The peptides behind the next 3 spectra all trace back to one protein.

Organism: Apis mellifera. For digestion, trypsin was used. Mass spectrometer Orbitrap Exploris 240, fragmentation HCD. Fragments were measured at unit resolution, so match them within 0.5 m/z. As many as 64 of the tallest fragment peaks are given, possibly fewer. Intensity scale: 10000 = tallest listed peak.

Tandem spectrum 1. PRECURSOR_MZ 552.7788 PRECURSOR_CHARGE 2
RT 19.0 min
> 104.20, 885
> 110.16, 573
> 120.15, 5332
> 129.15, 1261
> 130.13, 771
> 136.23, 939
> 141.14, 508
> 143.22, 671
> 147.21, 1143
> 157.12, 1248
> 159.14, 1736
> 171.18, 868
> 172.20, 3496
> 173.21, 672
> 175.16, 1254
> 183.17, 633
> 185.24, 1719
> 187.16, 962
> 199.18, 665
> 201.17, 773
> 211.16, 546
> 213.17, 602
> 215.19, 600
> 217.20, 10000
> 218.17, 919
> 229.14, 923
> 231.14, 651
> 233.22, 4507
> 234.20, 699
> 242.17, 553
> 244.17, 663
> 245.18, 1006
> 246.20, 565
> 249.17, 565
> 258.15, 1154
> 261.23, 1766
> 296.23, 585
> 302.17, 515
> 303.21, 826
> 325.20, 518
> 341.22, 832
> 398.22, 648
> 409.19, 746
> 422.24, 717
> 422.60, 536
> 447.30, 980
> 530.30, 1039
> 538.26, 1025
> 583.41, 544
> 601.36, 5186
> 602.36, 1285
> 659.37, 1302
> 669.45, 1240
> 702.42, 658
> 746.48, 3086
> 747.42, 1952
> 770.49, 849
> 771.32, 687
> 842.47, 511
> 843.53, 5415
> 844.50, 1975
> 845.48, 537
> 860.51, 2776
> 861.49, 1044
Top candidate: MIGTTPGWGGK
P(correct): 0.99
Assigned peaks:
217.20: a2
601.36: y6
860.51: y9
844.50: b8
261.23: y3
159.14: imm. W
602.36: y6 isotope
129.15: y1-H2O
147.21: y1
861.49: y9 isotope
245.18: b2
447.30: y4
187.16: y2-NH3
244.17: y3-NH3
702.42: y7
845.48: b8 isotope
302.17: b3
842.47: y9-H2O

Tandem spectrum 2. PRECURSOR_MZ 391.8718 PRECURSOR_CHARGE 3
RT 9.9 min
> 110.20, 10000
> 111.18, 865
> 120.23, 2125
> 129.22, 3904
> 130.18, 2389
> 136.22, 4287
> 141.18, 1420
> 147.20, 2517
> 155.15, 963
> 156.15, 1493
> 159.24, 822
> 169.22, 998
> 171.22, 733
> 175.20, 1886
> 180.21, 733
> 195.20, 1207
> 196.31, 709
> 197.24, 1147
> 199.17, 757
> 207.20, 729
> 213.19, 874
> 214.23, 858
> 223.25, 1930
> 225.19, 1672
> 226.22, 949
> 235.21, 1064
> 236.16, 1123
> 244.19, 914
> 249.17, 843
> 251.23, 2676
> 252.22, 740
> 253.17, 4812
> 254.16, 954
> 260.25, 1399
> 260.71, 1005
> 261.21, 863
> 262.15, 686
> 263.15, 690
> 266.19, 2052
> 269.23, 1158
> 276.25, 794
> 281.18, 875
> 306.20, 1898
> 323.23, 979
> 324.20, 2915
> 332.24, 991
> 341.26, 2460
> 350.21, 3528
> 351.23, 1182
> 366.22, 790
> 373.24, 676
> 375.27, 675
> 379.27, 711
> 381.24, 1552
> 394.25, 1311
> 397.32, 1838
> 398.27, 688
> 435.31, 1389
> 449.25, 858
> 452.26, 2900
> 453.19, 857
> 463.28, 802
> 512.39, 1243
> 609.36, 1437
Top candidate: ADHQIPDHLK
P(correct): 0.99
Assigned peaks:
110.20: imm. H
129.22: y1-H2O
324.20: b3
452.26: b4
147.20: y1
306.20: b3-H2O
397.32: y3
609.36: y5
260.25: y2
512.39: y4
453.19: b4 isotope
199.17: y3^2
379.27: y3-H2O
398.27: y3 isotope

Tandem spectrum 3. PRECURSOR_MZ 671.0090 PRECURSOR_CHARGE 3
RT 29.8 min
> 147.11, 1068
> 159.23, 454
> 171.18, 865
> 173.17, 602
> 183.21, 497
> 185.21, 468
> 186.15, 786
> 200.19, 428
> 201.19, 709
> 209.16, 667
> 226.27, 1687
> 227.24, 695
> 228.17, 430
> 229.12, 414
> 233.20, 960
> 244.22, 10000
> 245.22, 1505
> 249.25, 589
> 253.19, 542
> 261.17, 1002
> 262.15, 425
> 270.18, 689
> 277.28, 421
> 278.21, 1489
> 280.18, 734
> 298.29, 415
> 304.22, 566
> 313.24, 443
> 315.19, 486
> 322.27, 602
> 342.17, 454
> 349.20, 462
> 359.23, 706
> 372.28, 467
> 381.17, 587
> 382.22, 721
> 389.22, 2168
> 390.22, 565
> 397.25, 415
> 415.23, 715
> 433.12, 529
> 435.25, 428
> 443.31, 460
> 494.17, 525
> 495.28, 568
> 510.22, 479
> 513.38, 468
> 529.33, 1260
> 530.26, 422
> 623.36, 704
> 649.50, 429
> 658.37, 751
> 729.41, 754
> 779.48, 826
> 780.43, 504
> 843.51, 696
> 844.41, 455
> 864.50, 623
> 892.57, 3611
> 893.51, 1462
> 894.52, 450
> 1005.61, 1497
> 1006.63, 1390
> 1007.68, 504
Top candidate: IGVIEHDGAIYNAEGIDPK
P(correct): 0.99
Assigned peaks:
244.22: y2
892.57: b9
226.27: y2-H2O
1005.61: b10
893.51: b9 isotope
529.33: y5
147.11: y1
171.18: b2
729.41: y7
658.37: y6
359.23: y3
843.51: y8
270.18: b3
844.41: y8 isotope
342.17: y3-NH3
649.50: b6
530.26: y5 isotope

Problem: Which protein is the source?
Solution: glutamate dehydrogenase [NAD(P)(+)] (409253, A0A7M7ILW7).

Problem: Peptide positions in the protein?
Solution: ADHQIPDHLK (40-49), MIGTTPGWGGK (287-297), IGVIEHDGAIYNAEGIDPK (323-341).

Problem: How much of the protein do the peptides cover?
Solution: 7%, that is 40 of 586 residues.